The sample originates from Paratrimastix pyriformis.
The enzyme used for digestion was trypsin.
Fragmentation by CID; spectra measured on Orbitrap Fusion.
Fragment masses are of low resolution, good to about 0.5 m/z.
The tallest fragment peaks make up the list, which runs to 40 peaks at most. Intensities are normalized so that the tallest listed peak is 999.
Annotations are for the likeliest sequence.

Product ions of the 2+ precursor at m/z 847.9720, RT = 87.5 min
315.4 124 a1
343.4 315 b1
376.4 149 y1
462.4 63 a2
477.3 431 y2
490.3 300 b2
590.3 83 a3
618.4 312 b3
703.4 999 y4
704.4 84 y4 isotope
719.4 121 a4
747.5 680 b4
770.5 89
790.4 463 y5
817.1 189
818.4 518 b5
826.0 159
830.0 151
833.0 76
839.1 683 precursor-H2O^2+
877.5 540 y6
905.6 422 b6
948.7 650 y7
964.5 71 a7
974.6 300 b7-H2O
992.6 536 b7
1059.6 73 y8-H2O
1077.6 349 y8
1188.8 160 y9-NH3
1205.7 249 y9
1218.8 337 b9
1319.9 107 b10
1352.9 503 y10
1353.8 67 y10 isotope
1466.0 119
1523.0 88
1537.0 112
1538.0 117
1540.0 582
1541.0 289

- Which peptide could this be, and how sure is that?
  [+229.1629]-LFQEASSPETK[+229.1629]
Confidence: very high

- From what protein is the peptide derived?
  Uncharacterized protein (PAPYR_10654, A0ABQ8U5H4), residues 988 to 998.

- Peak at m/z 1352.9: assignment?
  m/z: 1352.9 | Ion: y10 | Description: the last 10 residues (FQEASSPETK), charge 1+

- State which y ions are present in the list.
  y1, y2, y4, y5, y6, y7, y8, y9 and y10.